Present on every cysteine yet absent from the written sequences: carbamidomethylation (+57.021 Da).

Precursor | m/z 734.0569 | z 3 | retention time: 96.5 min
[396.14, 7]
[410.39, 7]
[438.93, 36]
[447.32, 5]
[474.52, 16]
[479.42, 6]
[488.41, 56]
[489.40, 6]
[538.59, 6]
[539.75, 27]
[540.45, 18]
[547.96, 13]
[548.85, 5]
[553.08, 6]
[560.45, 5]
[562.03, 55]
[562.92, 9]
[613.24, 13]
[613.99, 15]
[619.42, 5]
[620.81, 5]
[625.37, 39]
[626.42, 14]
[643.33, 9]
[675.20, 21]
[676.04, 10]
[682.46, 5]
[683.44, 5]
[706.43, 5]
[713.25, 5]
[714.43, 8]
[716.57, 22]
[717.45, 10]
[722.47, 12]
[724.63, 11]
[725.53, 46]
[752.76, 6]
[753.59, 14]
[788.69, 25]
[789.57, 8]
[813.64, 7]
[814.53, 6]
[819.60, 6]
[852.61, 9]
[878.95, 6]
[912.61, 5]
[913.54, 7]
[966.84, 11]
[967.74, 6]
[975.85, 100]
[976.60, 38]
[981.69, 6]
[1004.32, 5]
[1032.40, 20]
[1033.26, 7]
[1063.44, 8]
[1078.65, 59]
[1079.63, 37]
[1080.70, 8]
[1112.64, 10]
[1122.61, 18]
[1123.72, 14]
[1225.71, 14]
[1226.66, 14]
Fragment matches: 753.59 is y6, 852.61 is y7 +V, 981.69 is y8 +E, 1078.65 is y9 +P, 539.75 is y9^2, 1225.71 is y10 +F, 613.24 is y10^2, 975.85 is y17^2, 1032.40 is y18^2 +I, 682.46 is b6, 819.60 is b7 +H, 410.39 is b7^2, 438.93 is b8^2 +G, 488.41 is b9^2 +V, 1122.61 is b10 +F, 562.03 is b10^2, 675.20 is b12^2 +PE, 724.63 is b13^2 +V, 479.42 is b9-H2O^2, 625.37 is y5 or b5, 788.69 is y14^2 or b14^2, 1079.63 is y9 iso1, 1123.72 is b10 iso1
What it could be:
  HIFNLGHGVFPEVQPETLR[Label:13C(6)15N(4)] - 99%
Mods: a heavy SILAC label on R19; Calculated monoisotopic mass: 2199.1464 Da; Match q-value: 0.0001; Species: Staphylococcus aureus; Residues the ladder does not order: F3-G6, Q14-R19

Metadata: Sample origin: Staphylococcus aureus subsp. aureus str. Newman. Digest: trypsin. Ions fragmented via CID. Fragment m/z values are accurate only to about 0.5.